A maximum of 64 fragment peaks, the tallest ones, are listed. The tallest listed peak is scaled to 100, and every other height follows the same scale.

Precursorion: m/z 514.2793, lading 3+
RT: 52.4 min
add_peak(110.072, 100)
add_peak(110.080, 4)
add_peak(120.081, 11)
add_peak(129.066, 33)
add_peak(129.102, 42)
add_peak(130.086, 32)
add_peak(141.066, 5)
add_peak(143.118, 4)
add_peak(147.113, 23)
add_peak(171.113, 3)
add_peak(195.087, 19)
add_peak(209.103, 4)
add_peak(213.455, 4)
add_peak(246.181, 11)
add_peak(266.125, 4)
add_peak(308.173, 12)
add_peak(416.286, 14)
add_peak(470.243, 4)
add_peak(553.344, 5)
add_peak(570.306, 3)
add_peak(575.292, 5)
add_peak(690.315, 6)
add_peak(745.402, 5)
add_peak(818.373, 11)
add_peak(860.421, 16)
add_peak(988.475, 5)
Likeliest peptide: GADGFRVDVAHGLVK (prob. 0.90)
Bond coverage: 6 of 14 | Order taken from the database: G1-A2, D3-D8, V9-A10, G12-L13
Peak labels:
add_peak(110.072, 100) = imm. H
add_peak(110.080, 4) = unassigned
add_peak(120.081, 11) = imm. F
add_peak(129.066, 33) = b2
add_peak(129.102, 42) = y1-H2O
add_peak(130.086, 32) = y1-NH3
add_peak(141.066, 5) = unassigned
add_peak(143.118, 4) = int(VA-CO)
add_peak(147.113, 23) = y1
add_peak(171.113, 3) = int(VA)
add_peak(195.087, 19) = int(HG)
add_peak(209.103, 4) = int(AH)
add_peak(213.455, 4) = unassigned
add_peak(246.181, 11) = y2
add_peak(266.125, 4) = int(AHG)
add_peak(308.173, 12) = int(VAH)
add_peak(416.286, 14) = y4
add_peak(470.243, 4) = unassigned
add_peak(553.344, 5) = y5
add_peak(570.306, 3) = unassigned
add_peak(575.292, 5) = unassigned
add_peak(690.315, 6) = unassigned
add_peak(745.402, 5) = unassigned
add_peak(818.373, 11) = b8
add_peak(860.421, 16) = unassigned
add_peak(988.475, 5) = b10

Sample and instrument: Species: Microbacterium sp. LEw-1055. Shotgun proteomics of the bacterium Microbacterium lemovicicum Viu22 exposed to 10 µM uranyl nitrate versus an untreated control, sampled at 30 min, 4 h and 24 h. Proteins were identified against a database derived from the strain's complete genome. Conditions of this sample: strain: Viu22. Digestion enzyme: trypsin. MS instrument: Q Exactive HF.